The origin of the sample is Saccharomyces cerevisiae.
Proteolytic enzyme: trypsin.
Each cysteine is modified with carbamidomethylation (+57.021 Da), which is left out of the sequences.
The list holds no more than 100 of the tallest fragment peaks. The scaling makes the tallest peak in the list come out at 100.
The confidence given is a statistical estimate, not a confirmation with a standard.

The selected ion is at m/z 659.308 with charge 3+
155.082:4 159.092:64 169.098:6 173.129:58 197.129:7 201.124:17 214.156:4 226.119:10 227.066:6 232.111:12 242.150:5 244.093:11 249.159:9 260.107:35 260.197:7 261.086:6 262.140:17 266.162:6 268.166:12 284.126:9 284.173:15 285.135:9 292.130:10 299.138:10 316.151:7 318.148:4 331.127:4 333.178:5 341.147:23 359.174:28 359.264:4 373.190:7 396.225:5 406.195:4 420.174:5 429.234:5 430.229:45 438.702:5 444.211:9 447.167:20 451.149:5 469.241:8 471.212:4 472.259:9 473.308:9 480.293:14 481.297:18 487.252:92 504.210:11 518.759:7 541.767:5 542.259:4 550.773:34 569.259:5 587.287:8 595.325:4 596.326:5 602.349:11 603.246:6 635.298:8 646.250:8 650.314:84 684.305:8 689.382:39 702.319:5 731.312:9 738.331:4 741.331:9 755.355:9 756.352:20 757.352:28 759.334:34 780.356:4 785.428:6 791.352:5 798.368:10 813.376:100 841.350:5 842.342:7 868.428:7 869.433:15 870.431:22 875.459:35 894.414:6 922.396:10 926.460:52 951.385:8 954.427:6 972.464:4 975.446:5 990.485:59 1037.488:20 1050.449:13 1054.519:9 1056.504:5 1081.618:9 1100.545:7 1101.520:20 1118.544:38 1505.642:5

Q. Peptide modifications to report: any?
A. Modifications to report: none.

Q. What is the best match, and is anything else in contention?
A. VCVLDDGYQIYYGPADK - 0.99

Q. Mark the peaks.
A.
226.12	GPA internal
232.11	a2
260.11	b2
262.14	y2
284.13	PAD internal
316.15	y3-NH3
333.18	y3
341.15	GPAD internal
359.17	b3
373.19	CVL internal
430.23	y4
451.15	DDGY internal
469.24	y5-H2O
472.26	b4
487.25	y5
518.76	y9-H2O²⁺
587.29	b5
650.31	y6
684.31	b6-H2O
702.32	b6
741.33	b7-H2O
759.33	b7
813.38	y7
922.40	b8
926.46	y8
1037.49	y9-NH3
1050.45	b9
1054.52	y9